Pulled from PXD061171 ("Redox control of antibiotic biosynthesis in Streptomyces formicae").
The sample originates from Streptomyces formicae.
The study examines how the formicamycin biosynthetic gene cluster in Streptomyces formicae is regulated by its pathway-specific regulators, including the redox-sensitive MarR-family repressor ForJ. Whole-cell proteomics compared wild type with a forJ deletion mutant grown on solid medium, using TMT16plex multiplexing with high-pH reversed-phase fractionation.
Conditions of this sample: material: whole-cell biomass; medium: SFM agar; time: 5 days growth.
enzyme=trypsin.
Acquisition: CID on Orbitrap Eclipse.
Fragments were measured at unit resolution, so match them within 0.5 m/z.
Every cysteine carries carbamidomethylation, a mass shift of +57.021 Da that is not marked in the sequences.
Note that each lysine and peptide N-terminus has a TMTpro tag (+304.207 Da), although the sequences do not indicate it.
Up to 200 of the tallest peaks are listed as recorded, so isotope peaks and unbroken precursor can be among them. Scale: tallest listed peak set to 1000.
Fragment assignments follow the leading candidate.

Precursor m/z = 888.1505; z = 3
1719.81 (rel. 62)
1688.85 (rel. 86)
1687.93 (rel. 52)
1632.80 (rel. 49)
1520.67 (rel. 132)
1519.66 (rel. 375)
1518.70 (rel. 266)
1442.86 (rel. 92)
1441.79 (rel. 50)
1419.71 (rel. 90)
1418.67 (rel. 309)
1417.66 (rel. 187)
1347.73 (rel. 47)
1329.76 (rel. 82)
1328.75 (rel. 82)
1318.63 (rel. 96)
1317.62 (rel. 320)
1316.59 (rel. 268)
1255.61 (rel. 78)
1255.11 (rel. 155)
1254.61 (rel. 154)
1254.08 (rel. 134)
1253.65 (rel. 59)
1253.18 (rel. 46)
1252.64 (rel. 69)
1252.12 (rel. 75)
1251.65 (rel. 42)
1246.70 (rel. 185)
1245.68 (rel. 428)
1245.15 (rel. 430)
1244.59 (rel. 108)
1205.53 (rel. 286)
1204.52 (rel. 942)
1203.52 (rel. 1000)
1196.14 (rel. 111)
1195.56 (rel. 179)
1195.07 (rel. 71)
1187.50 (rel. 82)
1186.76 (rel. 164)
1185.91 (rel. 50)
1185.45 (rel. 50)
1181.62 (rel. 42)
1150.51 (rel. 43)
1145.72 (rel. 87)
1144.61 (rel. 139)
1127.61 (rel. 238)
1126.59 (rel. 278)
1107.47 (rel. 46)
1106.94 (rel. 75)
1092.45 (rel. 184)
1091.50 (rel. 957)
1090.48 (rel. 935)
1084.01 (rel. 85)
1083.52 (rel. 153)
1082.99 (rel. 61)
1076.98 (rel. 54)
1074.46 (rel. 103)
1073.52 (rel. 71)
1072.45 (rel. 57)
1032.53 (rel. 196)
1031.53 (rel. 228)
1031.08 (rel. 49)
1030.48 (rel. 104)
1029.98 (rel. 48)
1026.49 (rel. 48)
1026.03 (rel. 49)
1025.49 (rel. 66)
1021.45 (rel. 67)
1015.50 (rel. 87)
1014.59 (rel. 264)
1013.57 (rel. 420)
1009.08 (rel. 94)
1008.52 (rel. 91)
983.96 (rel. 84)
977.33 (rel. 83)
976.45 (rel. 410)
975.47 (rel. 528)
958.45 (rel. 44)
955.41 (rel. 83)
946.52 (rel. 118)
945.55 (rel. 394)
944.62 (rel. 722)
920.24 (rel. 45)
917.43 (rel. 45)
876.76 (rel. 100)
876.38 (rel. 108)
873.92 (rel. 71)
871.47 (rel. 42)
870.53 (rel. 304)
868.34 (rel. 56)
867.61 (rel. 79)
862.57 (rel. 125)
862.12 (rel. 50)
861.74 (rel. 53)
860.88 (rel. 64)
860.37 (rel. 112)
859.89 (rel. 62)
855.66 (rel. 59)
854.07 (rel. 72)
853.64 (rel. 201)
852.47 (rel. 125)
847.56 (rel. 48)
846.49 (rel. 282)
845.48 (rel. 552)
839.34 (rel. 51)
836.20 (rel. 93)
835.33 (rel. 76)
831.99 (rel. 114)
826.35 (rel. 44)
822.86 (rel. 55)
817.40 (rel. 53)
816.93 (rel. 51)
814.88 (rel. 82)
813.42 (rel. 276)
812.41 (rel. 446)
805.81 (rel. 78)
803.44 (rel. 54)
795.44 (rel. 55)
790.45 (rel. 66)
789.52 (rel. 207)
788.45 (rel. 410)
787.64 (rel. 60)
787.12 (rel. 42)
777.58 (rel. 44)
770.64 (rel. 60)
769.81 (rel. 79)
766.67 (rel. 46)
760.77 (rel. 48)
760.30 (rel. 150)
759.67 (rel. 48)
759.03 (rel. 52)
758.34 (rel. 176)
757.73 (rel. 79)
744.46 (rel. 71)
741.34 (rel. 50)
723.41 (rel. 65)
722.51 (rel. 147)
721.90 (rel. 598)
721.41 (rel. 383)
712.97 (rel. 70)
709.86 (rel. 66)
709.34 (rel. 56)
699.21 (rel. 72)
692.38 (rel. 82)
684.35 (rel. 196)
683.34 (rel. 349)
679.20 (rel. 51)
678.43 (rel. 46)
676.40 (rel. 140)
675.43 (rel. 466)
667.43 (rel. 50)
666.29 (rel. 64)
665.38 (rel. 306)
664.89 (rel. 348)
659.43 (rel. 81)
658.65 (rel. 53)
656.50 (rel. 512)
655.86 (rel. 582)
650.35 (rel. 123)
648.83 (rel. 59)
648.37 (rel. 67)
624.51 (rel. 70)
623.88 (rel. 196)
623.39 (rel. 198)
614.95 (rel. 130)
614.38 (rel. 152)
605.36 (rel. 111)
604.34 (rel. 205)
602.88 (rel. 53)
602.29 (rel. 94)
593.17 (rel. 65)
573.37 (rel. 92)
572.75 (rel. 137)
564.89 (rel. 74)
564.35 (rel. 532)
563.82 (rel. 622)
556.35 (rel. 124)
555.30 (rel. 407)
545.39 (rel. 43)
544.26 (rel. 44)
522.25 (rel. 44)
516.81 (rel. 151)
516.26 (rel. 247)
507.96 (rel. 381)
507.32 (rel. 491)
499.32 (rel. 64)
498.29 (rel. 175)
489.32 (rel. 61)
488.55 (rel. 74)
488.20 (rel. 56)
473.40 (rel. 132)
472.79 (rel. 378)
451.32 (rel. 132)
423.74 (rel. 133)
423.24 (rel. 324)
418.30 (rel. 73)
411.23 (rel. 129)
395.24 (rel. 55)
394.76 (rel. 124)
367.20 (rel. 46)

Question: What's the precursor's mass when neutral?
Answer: Using (m/z − 1.00728) × 3, the mass is 2661.430 Da.

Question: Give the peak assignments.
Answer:
| m/z | ion |
|---|---|
| 411.23 | y(3) +HVR |
| 498.29 | y(4) +S |
| 555.30 | y(5) +G |
| 683.34 | y(6) +Q |
| 812.41 | y(7) +E |
| 975.47 | y(8) +Y |
| 1090.48 | y(9) +D |
| 1203.52 | y(10) +L |
| 602.29 | y(10)²⁺ |
| 1316.59 | y(11) +L |
| 1417.66 | y(12) +T |
| 709.34 | y(12)²⁺ |
| 1518.70 | y(13) +T |
| 859.89 | y(15)²⁺ +SI |
| 418.30 | b(1) +L |
| 604.34 | b(3) +AD |
| 675.43 | b(4) +A |
| 788.45 | b(5) +L |
| 845.48 | b(6) +G |
| 944.62 | b(7) +V |
| 1031.53 | b(8) +S |
| 1144.61 | b(9) +I |
| 1245.68 | b(10) +T |
| 1687.93 | b(14) |
| 1245.15 | b(21)²⁺ |
| 958.45 | y(8)-NH3 |
| 1072.45 | y(9)-H2O |
| 1013.57 | b(8)-H2O |
| 1328.75 | b(11)-H2O |
| 664.89 | b(11)-H2O²⁺ |
| 721.41 | b(12)-H2O²⁺ |
| 1126.59 | b(19)²⁺ or b(9)-H2O |
| 499.32 | y(4) 13C |
| 556.35 | y(5) 13C |
| 676.40 | b(4) 13C |
| 684.35 | y(6) 13C |
| 789.52 | b(5) 13C |
| 813.42 | y(7) 13C |
| 846.49 | b(6) 13C |
| 945.55 | b(7) 13C |
| 976.45 | y(8) 13C |
| 1014.59 | b(8)-H2O 13C |
| 1145.72 | b(9) 13C |
| 1204.52 | y(10) 13C |
| 1246.70 | b(10) 13C |
| 1329.76 | b(11)-H2O 13C |

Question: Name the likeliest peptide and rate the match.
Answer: LADALGVSITTLLDYEQGSHVR
Estimated confidence: almost certain, 99%
Competing matches: none close